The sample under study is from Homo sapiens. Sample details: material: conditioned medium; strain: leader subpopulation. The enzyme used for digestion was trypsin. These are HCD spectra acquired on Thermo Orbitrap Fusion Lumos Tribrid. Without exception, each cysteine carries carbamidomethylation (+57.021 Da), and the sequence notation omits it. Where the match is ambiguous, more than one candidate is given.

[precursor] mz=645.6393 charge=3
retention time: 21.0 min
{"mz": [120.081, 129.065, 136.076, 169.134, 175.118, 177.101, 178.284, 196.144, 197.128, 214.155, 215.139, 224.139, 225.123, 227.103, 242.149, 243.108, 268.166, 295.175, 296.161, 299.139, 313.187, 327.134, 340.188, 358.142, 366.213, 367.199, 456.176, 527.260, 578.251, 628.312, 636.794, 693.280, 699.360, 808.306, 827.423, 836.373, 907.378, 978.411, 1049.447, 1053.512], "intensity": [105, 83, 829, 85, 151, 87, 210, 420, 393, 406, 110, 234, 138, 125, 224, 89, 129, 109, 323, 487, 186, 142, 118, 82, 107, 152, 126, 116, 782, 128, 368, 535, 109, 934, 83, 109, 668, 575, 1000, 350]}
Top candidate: YYEIQNAPEQACHLAK
Estimated confidence: 90%
Alternative assignments: none in contention
Theoretical neutral mass: 1933.8992 Da
Mass error: -1.6 ppm
Explained intensity: 20%
Cleavages seen: 5 of 15
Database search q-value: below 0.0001
Protein's organism: Homo sapiens
Neutral mass: 1933.896 Da
Assignments: 699.360 y6, 827.423 y7, 1053.512 y9, 527.260 y9^2+, 327.134 b2, 456.176 b3, 299.139 a2, 136.076 imm. Y